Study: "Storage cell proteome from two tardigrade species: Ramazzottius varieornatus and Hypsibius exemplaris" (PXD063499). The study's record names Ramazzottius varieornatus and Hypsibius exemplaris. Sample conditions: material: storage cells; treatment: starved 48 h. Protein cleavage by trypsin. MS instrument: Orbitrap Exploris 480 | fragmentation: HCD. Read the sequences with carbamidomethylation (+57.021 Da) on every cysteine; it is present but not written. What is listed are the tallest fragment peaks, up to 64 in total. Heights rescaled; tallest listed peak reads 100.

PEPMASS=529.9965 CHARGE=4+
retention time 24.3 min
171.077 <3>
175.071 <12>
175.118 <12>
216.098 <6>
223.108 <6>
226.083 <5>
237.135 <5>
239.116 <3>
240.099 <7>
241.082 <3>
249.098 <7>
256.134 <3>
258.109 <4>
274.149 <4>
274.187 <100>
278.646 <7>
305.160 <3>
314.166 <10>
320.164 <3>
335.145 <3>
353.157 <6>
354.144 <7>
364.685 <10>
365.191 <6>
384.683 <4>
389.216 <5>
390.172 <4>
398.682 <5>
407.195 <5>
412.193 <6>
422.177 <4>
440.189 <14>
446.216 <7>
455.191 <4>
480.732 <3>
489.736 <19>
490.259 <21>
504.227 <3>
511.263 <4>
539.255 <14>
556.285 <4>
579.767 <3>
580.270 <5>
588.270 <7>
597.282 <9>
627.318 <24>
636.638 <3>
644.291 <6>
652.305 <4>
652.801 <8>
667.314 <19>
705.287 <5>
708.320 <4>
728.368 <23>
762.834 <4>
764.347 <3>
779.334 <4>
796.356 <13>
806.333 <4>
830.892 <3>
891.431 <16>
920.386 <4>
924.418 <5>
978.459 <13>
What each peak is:
m/z 175.118: y1
m/z 274.187: y2
m/z 389.216: y3
m/z 490.259: y4
m/z 627.318: y5
m/z 314.166: y5++
m/z 728.368: y6
m/z 364.685: y6++
m/z 891.431: y7
m/z 446.216: y7++
m/z 978.459: y8
m/z 489.736: y8++
m/z 597.282: y10++
m/z 175.071: b2
m/z 440.189: b4
m/z 539.255: b5
m/z 667.314: b6
m/z 796.356: b7
m/z 398.682: b7++
m/z 924.418: b8
m/z 305.160: y5-H2O++
m/z 480.732: y8-H2O++
m/z 588.270: y10-H2O++
m/z 652.305: y11-H2O++
m/z 652.801: y11-NH3++
m/z 830.892: y14-NH3++
m/z 422.177: b4-H2O
m/z 779.334: b7-NH3
m/z 390.172: b7-NH3++
m/z 412.193: a4
m/z 511.263: a5
m/z 216.098: int. SQ
m/z 237.135: int. HV
m/z 240.099: int. QE-H2O
m/z 258.109: int. QE
m/z 335.145: int. SQH-H2O
m/z 353.157: int. SQH
m/z 365.191: int. QHV
m/z 455.191: int. THTD
Putative peptide: SSQHVQEQNTSYTHTDVR
Confidence: 99%
Chemical formula: C86H133N29O34
Monoisotopic mass: 2115.9570 Da
Share of listed intensity explained: 80%
Bonds covered: 14 of 17
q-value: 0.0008
Species: Ramazzottius varieornatus
Observed mass: 2115.957 Da
Stretches of unproven order: Q3-H4, N9-T10